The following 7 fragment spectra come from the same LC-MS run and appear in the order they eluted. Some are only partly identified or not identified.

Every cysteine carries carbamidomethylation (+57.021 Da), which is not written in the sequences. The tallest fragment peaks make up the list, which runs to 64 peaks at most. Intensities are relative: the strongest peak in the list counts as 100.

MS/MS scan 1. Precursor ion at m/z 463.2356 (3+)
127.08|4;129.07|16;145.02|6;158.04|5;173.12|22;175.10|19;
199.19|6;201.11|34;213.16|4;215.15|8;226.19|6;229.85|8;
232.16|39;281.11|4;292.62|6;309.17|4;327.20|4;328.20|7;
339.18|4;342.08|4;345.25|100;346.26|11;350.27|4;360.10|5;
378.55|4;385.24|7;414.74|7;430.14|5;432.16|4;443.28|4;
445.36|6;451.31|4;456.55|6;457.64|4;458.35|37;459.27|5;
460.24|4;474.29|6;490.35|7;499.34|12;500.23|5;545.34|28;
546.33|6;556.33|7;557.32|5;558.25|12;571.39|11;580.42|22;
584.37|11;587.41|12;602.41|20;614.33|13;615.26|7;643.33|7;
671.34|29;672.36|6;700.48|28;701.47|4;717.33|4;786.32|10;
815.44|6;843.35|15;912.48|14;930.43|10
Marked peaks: y_1 = 175.10, y_2 = 232.16, y_3 = 345.25, y_3^2 = 173.12, y_4 = 458.35, y_5 = 545.34, y_6 = 602.41, y_7 = 717.33, y_12^2 = 580.42, b_3 = 385.24, b_6 = 614.33, b_7 = 671.34, b_8 = 786.32, b_9 = 843.35, b_10 = 930.43, y_2-17 = 215.15, y_6-18 = 584.37, y_12-18^2 = 571.39, b_10-18 = 912.48, a_2 = 201.11, y_4 isotope = 459.27, y_5 isotope = 546.33, b_7 isotope = 672.36
What it could be:
1. DIRDGGGN[+0.9840]GSIIGR (0.98)

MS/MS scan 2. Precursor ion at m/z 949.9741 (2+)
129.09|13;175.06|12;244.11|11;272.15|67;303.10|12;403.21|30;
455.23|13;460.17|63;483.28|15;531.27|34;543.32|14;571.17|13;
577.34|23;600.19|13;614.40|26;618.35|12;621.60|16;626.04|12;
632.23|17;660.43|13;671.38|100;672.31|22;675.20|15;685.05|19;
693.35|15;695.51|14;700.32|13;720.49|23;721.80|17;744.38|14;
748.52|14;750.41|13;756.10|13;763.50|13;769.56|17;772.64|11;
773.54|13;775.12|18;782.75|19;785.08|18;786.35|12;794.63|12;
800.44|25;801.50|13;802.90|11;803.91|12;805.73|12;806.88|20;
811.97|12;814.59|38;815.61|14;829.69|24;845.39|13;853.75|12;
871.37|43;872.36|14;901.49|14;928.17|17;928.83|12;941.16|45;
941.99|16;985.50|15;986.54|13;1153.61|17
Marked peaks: y_2 = 303.10, y_6 = 671.38, y_7 = 800.44, y_8 = 871.37, y_9 = 985.50, y_11 = 1153.61, y_11^2 = 577.34, y_13^2 = 685.05, y_14^2 = 720.49, y_16^2 = 814.59, b_2 = 272.15, b_3 = 403.21, b_4 = 460.17, b_5 = 531.27, b_6 = 632.23, y_1-18 = 129.09, a_2 = 244.11, p-18^2 = 941.16, y_6 isotope = 672.31, y_7 isotope = 801.50, y_8 isotope = 872.36
What it could be:
1. [+43.0058]-DIMGATNPANAEPGTIRK (0.90)

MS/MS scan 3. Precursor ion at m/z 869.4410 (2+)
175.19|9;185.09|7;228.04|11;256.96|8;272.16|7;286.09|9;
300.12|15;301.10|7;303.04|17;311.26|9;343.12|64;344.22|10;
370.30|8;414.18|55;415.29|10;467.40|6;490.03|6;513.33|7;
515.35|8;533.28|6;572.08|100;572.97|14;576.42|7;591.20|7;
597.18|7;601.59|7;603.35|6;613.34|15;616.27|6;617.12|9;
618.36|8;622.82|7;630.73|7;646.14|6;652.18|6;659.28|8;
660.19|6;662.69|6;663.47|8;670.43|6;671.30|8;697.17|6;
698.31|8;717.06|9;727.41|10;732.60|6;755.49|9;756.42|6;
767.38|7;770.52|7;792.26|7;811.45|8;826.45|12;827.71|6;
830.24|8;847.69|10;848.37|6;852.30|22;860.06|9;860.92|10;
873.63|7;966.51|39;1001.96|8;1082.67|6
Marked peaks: y_5 = 533.28, y_6 = 670.43, y_7 = 727.41, y_10 = 966.51, y_13^2 = 613.34, y_15^2 = 698.31, b_2 = 228.04, b_3 = 343.12, b_4 = 414.18, b_5 = 513.33, y_5-18 = 515.35, b_4 isotope = 415.29
What it could be:
1. [+43.0058]-AIDAVGSDPAAGHSISVK (0.40)
2. none of these (0.60)

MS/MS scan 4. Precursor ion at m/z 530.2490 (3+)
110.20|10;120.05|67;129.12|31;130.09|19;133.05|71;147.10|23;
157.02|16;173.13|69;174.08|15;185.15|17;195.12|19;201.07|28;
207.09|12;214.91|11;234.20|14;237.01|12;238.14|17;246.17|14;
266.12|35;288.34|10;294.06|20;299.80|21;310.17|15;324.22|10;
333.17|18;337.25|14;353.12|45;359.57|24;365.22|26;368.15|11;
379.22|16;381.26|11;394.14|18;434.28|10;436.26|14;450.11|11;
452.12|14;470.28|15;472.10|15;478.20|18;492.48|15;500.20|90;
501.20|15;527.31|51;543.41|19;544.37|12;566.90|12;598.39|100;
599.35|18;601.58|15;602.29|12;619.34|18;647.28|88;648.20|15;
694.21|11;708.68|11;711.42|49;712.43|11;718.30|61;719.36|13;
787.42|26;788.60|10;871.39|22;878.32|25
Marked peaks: y_1 = 147.10, y_2 = 234.20, y_3 = 333.17, y_4 = 470.28, y_5 = 527.31, y_6 = 598.39, y_6^2 = 299.80, y_7 = 711.42, y_8 = 871.39, y_8^2 = 436.26, b_2 = 238.14, b_3 = 353.12, b_4 = 500.20, b_5 = 647.28, b_5^2 = 324.22, b_6 = 718.30, b_7 = 878.32, y_1-18 = 129.12, imm H = 110.20, imm F = 120.05, b_4 isotope = 501.20, y_6 isotope = 599.35, b_5 isotope = 648.20, y_7 isotope = 712.43, b_6 isotope = 719.36
What it could be:
1. [+43.0058]-GHDFFACLAGHVSK (0.85)
2. none of these (0.15)

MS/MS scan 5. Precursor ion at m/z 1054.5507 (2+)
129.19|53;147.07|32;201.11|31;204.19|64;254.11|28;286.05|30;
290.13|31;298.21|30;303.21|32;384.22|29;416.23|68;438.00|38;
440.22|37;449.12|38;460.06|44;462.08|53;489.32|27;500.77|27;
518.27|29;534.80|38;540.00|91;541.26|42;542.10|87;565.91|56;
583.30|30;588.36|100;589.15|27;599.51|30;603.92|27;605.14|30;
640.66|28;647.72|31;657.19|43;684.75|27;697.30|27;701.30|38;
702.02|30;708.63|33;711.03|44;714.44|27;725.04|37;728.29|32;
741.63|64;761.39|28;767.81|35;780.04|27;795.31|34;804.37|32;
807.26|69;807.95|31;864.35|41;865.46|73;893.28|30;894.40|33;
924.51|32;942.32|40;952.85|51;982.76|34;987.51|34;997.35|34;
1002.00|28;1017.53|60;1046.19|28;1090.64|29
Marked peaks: y_1 = 147.07, y_2 = 204.19, y_3 = 303.21, y_4 = 416.23, y_6 = 588.36, y_7 = 701.30, y_8 = 864.35, y_9^2 = 489.32, y_10 = 1090.64, b_9 = 1017.53, a_5 = 518.27
What it could be:
1. SANCLKNDNIIYIGDLVGK selected as M+1 (0.99)

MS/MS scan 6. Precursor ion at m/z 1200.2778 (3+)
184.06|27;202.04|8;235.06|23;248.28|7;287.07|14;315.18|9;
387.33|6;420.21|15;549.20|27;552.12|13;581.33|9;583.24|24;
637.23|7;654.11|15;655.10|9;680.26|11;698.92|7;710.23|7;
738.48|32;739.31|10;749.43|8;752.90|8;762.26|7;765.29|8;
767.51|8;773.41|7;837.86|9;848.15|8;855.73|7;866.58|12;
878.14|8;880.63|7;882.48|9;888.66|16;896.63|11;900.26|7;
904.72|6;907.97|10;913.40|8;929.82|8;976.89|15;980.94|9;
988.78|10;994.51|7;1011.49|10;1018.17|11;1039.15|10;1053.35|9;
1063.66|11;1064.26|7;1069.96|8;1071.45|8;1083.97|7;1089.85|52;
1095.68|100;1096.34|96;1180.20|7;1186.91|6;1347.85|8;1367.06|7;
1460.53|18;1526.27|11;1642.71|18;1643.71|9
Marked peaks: y_2 = 248.28, y_4 = 420.21, y_5 = 583.24, y_7 = 767.51, y_8 = 880.63, y_12 = 1347.85, y_13^2 = 738.48, y_16^2 = 888.66, y_18^2 = 988.78, y_19^2 = 1039.15, y_20^2 = 1089.85, y_26^2 = 1367.06, y_28^2 = 1460.53, b_6 = 680.26, b_10 = 994.51, b_17^2 = 855.73, y_6-17 = 637.23, y_7-18 = 749.43, a_11 or b_21-18^2 = 1053.35
What it could be:
1. [+43.0058]-AALPHM[+15.9949]GEGASIINTTSINADKPNQQLLAYATTK (0.25)
2. none of these (0.75)

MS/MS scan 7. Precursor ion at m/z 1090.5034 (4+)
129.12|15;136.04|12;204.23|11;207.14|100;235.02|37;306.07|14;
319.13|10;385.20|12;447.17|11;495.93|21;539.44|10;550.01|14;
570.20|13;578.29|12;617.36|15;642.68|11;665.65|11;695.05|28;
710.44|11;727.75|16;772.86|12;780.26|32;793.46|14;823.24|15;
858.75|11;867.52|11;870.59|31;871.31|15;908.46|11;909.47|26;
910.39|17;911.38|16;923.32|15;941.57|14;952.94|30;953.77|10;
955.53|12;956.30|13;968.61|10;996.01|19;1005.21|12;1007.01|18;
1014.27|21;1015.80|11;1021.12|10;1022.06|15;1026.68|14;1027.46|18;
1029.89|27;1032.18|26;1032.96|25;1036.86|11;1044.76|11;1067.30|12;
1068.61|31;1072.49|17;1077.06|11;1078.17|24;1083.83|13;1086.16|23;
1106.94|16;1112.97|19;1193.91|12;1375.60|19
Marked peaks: y_2 = 204.23, y_3 = 319.13, y_4 = 447.17, y_5 = 578.29, y_7 = 780.26, y_8 = 909.47, b_2 = 235.02, b_3 = 306.07, b_5 = 550.01, b_7 = 823.24, b_30^3 = 1112.97, y_1-18 = 129.12, a_2 = 207.14, y_25^3 or b_26^3 = 952.94, imm Y = 136.04, y_8 isotope = 910.39
What it could be:
1. SFAEDCLAMHVIAGEKPENERFPGAVETYSIEAMMQDGK selected as M+1 (0.90)

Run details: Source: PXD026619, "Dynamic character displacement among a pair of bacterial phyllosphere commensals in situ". Species listed for the study: Rhizobium sp. Leaf68 and Sphingomonas sp. Leaf257. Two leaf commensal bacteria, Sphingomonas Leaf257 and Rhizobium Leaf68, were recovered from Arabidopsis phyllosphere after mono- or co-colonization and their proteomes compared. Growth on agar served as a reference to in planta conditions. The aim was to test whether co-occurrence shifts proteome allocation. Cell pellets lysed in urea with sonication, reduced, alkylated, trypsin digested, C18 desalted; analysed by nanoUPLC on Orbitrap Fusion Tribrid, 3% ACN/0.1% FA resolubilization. The proteins underwent trypsin digestion. Spectra were acquired by HCD fragmentation; the instrument was Orbitrap Fusion. The fragment scans are low resolution (about ±0.5 m/z).